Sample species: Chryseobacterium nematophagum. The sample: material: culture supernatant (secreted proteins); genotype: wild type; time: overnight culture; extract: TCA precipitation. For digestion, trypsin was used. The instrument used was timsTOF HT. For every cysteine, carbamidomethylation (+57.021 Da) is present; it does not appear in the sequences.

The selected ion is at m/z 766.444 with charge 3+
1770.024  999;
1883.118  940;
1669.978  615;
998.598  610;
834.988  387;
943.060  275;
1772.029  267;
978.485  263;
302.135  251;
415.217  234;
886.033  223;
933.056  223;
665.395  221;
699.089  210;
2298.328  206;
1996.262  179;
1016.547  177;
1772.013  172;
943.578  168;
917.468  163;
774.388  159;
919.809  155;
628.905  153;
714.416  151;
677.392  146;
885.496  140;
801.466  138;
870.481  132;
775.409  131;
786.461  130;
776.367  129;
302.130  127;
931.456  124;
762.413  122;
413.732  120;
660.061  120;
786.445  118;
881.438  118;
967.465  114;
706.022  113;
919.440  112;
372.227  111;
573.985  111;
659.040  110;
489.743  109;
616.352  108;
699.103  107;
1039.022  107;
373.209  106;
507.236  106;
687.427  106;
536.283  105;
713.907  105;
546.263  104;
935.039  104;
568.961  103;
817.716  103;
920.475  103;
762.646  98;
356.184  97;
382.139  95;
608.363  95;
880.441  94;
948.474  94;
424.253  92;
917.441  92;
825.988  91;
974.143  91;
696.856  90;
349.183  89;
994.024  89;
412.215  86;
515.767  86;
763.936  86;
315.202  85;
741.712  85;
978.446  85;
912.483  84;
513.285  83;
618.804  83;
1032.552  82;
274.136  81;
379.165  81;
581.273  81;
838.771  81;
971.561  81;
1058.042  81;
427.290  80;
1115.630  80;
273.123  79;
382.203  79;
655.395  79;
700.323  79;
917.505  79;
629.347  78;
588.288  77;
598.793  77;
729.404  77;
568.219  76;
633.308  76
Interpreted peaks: 1770.024 -> y_16+, 1883.118 -> y_17+, 998.598 -> y_18++, 834.988 -> y_15++, 302.135 -> b_3+, 415.217 -> b_4+, 933.056 -> y_17-H2O++, 699.089 -> y_19+++, 801.466 -> y_7+, 786.461 -> y_14++, 687.427 -> y_6+, 825.988 -> y_15-H2O++, 315.202 -> y_3+, 274.136 -> a_3+, 427.290 -> int(VIIT), 629.347 -> b_6+
Assignment: SDVIITPTITKDIVNIMKAPK (prob. 0.90)
Modified residues: none
Monoisotopic mass: 2296.3076 Da
Intensity explained: 31%
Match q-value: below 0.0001
Precursor neutral mass: 2296.310 Da
Residues the ladder does not order: S1-D2, T8-V14, I16-K18, A19-K21